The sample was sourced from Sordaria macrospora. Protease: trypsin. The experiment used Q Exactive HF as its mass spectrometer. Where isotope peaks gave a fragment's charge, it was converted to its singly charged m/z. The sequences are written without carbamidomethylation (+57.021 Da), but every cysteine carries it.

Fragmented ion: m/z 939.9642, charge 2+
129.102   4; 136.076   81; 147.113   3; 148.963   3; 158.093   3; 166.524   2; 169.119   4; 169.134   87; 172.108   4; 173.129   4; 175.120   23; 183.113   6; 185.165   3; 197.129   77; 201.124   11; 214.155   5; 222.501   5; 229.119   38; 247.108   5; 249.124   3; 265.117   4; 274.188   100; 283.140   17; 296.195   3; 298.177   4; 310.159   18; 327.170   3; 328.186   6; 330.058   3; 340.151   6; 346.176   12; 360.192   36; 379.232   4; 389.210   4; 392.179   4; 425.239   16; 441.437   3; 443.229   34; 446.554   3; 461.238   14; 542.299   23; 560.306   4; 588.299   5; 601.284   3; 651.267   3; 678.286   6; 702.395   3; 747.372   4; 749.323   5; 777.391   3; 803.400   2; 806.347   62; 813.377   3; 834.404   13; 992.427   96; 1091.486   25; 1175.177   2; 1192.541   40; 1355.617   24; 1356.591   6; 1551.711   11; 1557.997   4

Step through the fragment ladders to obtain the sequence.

Converting the precursor at m/z 939.9642 (2+) to neutral mass gives 1877.914 Da.

With water plus a proton (19.018) as the starting point, the y ladder from the C-terminus reads:
y1 175.120: +156.102 = R
y2 274.188: +99.068 = V
y3 389.210: +115.022 = D
y5 678.286: +289.076 = possibly C(+57.02) + E (order not shown)
y6 749.323: +71.037 = A
y7 806.347: +57.024 = G
y8 992.427: +186.080 = W
y9 1091.486: +99.059 = V
y10 1192.541: +101.055 = T
y11 1355.617: +163.076 = Y
Last y ion to MH+: 523.30 = a stretch that the mass alone does not identify

Reading the b ions from the N-terminus, with a proton (1.007) as the start:
b2 229.119: +228.112 = possibly D + L/I, or E + V, or M + P (order not shown)
b3 328.186: +99.067 = V
b4 425.239: +97.053 = P

From b 425.239, y 1355.617 and the neutral mass: 99.07 = V

What the steps support is <228.112>VPVYTVWGA<289.076>DVR; they leave the rest open.

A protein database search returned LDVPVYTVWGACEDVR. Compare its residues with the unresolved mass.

228.112: LD, 228.111 by calculation
289.076: C(cam)E, 289.073 by calculation
Its calculated mass is 1877.898 Da, and the precursor gives 1877.914.

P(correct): 90%
Identified fragments: y2 (274.188); y8 (992.427); internal-VP-CO (169.134); imm. Y (136.076); internal-VP (197.129); y7 (806.347); y10 (1192.541); b2 (229.119); internal-PVY (360.192); y9 (1091.486); y11 (1355.617); y1 (175.120); b4 (425.239); internal-PVYT (461.238); a2 (201.124); y13 (1551.711); b3 (328.186); y5 (678.286); y6 (749.323); internal-YT-H2O (247.108); y3 (389.210); internal-YT (265.117); internal-PVYTV (560.306); y1-NH3 (158.093); internal-VPV (296.195)